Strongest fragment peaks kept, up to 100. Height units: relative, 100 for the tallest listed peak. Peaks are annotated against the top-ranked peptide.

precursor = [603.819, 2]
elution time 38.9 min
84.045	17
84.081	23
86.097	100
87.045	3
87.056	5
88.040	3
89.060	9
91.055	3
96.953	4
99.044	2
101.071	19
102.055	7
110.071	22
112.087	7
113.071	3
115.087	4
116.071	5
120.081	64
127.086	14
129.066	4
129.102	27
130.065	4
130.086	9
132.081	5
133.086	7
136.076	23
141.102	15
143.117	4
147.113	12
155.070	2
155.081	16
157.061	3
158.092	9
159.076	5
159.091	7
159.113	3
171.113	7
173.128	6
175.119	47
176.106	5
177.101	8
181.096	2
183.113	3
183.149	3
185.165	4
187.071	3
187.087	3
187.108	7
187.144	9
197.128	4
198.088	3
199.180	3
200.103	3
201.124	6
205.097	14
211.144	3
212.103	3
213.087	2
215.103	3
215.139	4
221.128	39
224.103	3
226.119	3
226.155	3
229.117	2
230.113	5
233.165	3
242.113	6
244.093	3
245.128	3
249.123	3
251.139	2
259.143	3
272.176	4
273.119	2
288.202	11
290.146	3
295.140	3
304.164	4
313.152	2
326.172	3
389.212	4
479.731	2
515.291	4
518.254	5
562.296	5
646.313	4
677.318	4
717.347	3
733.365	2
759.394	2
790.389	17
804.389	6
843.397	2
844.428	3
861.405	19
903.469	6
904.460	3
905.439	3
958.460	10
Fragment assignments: y1 +R (175.119) | y6 (733.365) | y7 +G (790.389) | y8 +I (903.469) | b2 +FG (205.097) | b3 +V (304.164) | y1-NH3 (158.092) | b2-H2O (187.087) | a2 (177.101) | immonium E-H2O (84.045) | immonium L/I (86.097) | immonium E (102.055) | immonium R-NH3 (112.087) | immonium F (120.081)
Suggested sequence: FGVIGC[+71.0371]AEIAR
Confidence: low, 40%
Competing matches: none in contention

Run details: Cleaved with trypsin. Fragmentation mode: HCD.